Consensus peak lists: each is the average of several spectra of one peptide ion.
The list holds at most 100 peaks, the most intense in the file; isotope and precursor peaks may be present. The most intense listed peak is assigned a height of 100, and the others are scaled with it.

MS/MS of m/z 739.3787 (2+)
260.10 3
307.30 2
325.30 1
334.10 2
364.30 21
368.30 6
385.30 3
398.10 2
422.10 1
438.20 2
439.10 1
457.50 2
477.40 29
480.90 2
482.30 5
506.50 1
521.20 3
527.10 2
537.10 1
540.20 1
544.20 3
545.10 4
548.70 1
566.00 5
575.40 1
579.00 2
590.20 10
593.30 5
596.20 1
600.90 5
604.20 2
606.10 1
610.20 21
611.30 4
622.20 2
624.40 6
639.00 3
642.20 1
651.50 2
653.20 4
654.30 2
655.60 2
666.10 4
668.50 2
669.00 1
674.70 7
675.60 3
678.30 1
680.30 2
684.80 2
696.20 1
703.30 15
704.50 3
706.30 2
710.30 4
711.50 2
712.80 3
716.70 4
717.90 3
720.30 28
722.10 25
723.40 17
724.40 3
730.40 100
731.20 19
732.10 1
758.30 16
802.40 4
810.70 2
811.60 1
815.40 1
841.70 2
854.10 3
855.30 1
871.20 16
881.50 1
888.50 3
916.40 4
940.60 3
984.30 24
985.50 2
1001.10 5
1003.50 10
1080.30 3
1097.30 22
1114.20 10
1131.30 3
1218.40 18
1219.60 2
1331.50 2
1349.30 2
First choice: QMSQSNVLIIGC[Carbamidomethyl]K
P(correct): 0.99
Competing matches: n/a
Modified residues: carbamidomethylation on C12; Elemental formula: C61H108N18O20S2; Theoretical neutral mass: 1476.7429 Da; Bonds covered: 8 of 12; Species: Schizosaccharomyces pombe; Residues whose order the peaks leave open: Q1-M2, S3-Q4, G11-K13
Annotated peaks:
| m/z | ion |
|---|---|
| 260.10 | b2 |
| 364.30 | y3 |
| 477.40 | y4 |
| 544.20 | b5-H2O |
| 545.10 | b5-NH3 |
| 590.20 | y5 |
| 610.20 | y11++ |
| 703.30 | y6 |
| 730.40 | precursor-H2O++ |
| 758.30 | b7-NH3 |
| 802.40 | y7 |
| 871.20 | b8-NH3 |
| 888.50 | b8 |
| 916.40 | y8 |
| 984.30 | b9-NH3 |
| 1003.50 | y9 |
| 1097.30 | b10-NH3 |
| 1218.40 | y11 |
| 1219.60 | y11 M+1 |

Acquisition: The sample was obtained from Schizosaccharomyces pombe. MS2 fragmentation method: CID. MS2 resolution: low (0.5 m/z tolerance).